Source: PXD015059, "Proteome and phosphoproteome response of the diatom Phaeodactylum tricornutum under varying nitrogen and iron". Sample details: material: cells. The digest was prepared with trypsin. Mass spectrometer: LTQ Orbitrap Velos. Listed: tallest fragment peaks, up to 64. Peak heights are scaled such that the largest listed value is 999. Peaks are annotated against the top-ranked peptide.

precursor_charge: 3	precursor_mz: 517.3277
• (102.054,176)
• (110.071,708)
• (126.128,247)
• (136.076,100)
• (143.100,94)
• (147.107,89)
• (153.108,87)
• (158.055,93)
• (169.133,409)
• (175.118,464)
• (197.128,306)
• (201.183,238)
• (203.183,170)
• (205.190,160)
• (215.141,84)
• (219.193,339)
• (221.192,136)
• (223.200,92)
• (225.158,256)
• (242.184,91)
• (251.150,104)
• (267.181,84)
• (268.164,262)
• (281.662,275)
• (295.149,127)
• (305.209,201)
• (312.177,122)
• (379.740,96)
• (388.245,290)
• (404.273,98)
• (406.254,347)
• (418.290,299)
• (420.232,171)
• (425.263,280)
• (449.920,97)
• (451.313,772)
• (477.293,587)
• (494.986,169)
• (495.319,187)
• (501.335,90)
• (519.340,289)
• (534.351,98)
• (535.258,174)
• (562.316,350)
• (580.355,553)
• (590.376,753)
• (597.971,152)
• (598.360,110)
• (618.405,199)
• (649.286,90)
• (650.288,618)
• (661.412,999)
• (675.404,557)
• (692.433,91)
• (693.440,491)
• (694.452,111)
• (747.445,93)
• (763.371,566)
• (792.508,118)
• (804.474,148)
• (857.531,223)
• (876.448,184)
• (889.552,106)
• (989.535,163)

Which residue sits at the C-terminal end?
K, that is, lysine.

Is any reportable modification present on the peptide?
Yes. Present: an iTRAQ 8-plex tag on the N-terminus, deamidation on Q8 and an iTRAQ 8-plex tag on K9.

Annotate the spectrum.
[(451.31, "y1 +K[iTRAQ8plex]"), (580.36, "y2 +Q[Deamidated]"), (693.44, "y3 +I"), (792.51, "y4 +V"), (889.55, "y5 +P"), (406.25, "b1 +[iTRAQ8plex]-T"), (477.29, "b2 +A"), (590.38, "b3 +L"), (661.41, "b4 +A"), (857.53, "b6 +PV"), (388.25, "y4-17^2"), (268.16, "int. APV"), (305.21, "cleaved tag")]

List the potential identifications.
1. [iTRAQ8plex]-TALAPVIQ[Deamidated]K[iTRAQ8plex] | very strong, 99%

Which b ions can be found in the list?
b1, b2, b3, b4 and b6.

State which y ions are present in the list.
y1, y2, y3, y4 and y5.